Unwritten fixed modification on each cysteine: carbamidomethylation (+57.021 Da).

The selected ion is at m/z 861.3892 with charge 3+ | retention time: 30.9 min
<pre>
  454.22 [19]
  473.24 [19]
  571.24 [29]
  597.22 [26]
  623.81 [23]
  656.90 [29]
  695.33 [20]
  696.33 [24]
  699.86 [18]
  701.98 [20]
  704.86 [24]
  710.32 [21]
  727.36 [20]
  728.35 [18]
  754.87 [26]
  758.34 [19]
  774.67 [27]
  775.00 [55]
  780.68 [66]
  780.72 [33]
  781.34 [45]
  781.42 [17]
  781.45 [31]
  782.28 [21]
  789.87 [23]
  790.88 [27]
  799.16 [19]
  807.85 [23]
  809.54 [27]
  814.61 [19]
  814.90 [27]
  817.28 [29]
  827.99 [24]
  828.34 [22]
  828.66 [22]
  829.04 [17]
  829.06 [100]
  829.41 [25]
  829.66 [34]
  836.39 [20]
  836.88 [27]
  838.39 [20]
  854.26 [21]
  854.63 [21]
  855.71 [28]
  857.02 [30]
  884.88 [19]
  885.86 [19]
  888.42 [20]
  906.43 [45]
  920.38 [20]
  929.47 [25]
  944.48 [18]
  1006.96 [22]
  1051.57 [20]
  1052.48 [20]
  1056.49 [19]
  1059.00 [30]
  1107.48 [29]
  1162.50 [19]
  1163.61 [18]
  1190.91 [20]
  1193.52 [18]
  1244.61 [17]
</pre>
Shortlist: {"LEQTSVRDPS(+79.97)PEADAPVLGS(+79.97)PEK": 0.85, "other": 0.15}
Modified residues: phosphorylation on S10 and phosphorylation on S20
Theoretical neutral mass: 2581.1350 Da
Share of listed intensity explained: 24%
Bonds covered: 6 of 22
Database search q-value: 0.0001
Protein match: Protein CASC3 (CASC3, O15234)
Taxon: Homo sapiens
Precursor neutral mass: 2581.146 Da
Residues whose order the peaks leave open: L1-E2, Q3-D8, P9-S10, P11-A15, P16-V17, G19-K23
Labelled peaks:
<pre>
  454.22 [19] [b4-H2O]
  473.24 [19] [?]
  571.24 [29] [?]
  597.22 [26] [y5]
  623.81 [23] [?]
  656.90 [29] [?]
  695.33 [20] [y13(2+)]
  696.33 [24] [?]
  699.86 [18] [?]
  701.98 [20] [?]
  704.86 [24] [?]
  710.32 [21] [y6]
  727.36 [20] [?]
  728.35 [18] [?]
  754.87 [26] [?]
  758.34 [19] [?]
  774.67 [27] [?]
  775.00 [55] [?]
  780.68 [66] [y21(3+)]
  780.72 [33] [?]
  781.34 [45] [?]
  781.42 [17] [?]
  781.45 [31] [?]
  782.28 [21] [?]
  789.87 [23] [b15-H3PO4(2+)]
  790.88 [27] [?]
  799.16 [19] [?]
  807.85 [23] [?]
  809.54 [27] [?]
  814.61 [19] [?]
  814.90 [27] [?]
  817.28 [29] [?]
  827.99 [24] [?]
  828.34 [22] [?]
  828.66 [22] [?]
  829.04 [17] [?]
  829.06 [100] [?]
  829.41 [25] [?]
  829.66 [34] [?]
  836.39 [20] [?]
  836.88 [27] [?]
  838.39 [20] [b16-H3PO4(2+)]
  854.26 [21] [?]
  854.63 [21] [?]
  855.71 [28] [p-NH3(3+)]
  857.02 [30] [?]
  884.88 [19] [?]
  885.86 [19] [?]
  888.42 [20] [y8-H2O]
  906.43 [45] [y8]
  920.38 [20] [?]
  929.47 [25] [b8]
  944.48 [18] [b18-H3PO4(2+)]
  1006.96 [22] [y19-H3PO4(2+)]
  1051.57 [20] [?]
  1052.48 [20] [?]
  1056.49 [19] [b20-H3PO4(2+)]
  1059.00 [30] [?]
  1107.48 [29] [?]
  1162.50 [19] [?]
  1163.61 [18] [?]
  1190.91 [20] [?]
  1193.52 [18] [b10]
  1244.61 [17] [?]
</pre>

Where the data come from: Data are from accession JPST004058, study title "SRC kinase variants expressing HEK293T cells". Sample species: Homo sapiens. The sample: strain: HEK293T; material: cell lysate; extract: TiO2 phosphopeptide enrichment. Protein digestion was performed with trypsin.